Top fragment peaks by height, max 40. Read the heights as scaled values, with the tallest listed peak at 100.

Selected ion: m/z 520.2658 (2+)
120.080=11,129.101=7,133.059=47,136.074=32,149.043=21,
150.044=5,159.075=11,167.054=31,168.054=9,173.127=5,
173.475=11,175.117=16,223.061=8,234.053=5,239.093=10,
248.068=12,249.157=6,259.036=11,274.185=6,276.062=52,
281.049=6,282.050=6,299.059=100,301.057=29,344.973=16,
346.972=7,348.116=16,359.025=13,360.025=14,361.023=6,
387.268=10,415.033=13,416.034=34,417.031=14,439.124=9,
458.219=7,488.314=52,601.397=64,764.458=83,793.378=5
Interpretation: DC[Carbamidomethyl]YITLVR
How sure: secure, 99%
Close rivals: none
Mods: carbamidomethylation on C2
Chemical formula: C45H74N12O14S
Calculated monoisotopic mass: 1038.5168 Da
Error: +0.2 ppm
Cleavages seen: 6 of 7
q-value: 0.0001
Observed mass: 1038.517 Da
Annotated peaks: immonium Y = 136.074, y1 = 175.117, a2 = 248.068, y2 = 274.185, b2 = 276.062, y3 = 387.268, b3 = 439.124, y4 = 488.314, y5 = 601.397, y6 = 764.458

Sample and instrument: Source species: Labeo rohita. Sample conditions: material: intestine tissue; treatment: vehicle (PBS injection); time: 48 hours post infection. The peptides result from digestion with trypsin. Measured on Orbitrap Fusion (HCD).